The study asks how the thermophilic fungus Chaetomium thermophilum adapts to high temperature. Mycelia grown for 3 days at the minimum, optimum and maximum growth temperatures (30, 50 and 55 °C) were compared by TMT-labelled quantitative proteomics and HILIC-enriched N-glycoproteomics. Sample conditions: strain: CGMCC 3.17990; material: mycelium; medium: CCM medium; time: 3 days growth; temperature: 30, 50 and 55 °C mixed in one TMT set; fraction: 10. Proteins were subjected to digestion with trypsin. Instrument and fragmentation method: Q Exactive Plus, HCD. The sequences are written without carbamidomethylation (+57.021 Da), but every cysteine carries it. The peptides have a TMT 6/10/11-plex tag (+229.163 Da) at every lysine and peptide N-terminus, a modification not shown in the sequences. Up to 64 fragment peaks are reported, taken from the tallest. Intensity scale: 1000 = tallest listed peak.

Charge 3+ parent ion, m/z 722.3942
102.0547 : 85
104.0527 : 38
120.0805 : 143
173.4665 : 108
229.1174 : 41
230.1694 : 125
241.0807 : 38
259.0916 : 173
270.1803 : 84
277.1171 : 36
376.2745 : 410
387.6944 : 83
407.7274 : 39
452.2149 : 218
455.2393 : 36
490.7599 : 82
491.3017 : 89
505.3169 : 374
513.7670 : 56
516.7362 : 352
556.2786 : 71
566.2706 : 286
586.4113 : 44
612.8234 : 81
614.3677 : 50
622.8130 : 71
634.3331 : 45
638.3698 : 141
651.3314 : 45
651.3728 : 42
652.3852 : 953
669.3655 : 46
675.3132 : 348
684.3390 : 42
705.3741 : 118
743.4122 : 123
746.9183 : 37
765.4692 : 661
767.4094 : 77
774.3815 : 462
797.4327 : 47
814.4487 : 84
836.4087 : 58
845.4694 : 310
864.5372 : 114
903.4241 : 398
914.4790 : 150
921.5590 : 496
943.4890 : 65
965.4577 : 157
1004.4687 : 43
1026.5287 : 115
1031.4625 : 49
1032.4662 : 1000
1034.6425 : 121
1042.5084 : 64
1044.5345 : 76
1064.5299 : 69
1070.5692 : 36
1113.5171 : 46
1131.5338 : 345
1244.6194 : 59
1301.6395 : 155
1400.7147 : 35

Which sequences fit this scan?
GESGDVEEVLGVIFEK [0.99]

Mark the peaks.
* 1032.4662 = b8
* 652.3852 = y3
* 765.4692 = y4
* 921.5590 = y6
* 774.3815 = b6
* 376.2745 = y1
* 903.4241 = b7
* 505.3169 = y2
* 675.3132 = b5
* 1131.5338 = b9
* 259.0916 = int EE
* 1301.6395 = b11
* 120.0805 = F immonium
* 230.1694 = intact tag
* 1034.6425 = y7
* 864.5372 = y5
* 102.0547 = E immonium
* 270.1803 = int VLG
* 1244.6194 = b10
* 1113.5171 = b9-H2O
* 1004.4687 = a8
* 229.1174 = int VE
* 241.0807 = int EE-H2O
* 277.1171 = int FE
* 1400.7147 = b12